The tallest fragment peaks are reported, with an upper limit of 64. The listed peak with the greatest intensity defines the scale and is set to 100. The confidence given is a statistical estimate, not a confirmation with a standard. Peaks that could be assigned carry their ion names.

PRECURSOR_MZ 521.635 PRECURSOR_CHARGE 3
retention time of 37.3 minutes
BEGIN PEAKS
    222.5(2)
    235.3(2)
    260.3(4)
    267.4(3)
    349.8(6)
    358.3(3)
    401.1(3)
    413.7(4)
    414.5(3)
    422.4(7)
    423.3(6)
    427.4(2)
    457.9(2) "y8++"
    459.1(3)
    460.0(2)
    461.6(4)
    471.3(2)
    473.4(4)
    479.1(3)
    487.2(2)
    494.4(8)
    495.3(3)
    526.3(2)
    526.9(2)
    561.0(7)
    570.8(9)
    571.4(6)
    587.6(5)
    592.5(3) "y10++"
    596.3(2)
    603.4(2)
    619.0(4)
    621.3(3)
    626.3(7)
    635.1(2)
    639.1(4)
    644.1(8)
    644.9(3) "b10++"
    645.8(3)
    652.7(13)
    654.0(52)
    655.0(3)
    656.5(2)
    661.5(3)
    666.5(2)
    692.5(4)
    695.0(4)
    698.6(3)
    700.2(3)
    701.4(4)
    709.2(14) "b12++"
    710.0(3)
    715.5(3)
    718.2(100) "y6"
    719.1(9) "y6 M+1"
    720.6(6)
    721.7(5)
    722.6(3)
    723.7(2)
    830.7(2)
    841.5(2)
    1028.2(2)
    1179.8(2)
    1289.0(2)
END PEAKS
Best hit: HQ(+0.98)LRLVPTRWAGK (45%)

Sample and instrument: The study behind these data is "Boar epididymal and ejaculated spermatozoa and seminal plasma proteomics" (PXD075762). Sample source (organism): Sus scrofa domesticus. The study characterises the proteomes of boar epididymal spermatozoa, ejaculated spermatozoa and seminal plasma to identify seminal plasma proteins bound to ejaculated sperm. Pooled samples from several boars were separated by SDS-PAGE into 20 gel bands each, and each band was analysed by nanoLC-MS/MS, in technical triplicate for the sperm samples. Sample details: strain: Pietrain; material: epididymal spermatozoa; health: mature fertile; fraction: gel band 18; extract: SDS extraction, SDS-PAGE in-gel tryptic digest. Cleavage enzyme: trypsin. Acquisition: CID on LTQ Orbitrap Velos. Fragment tolerance: 0.5 m/z.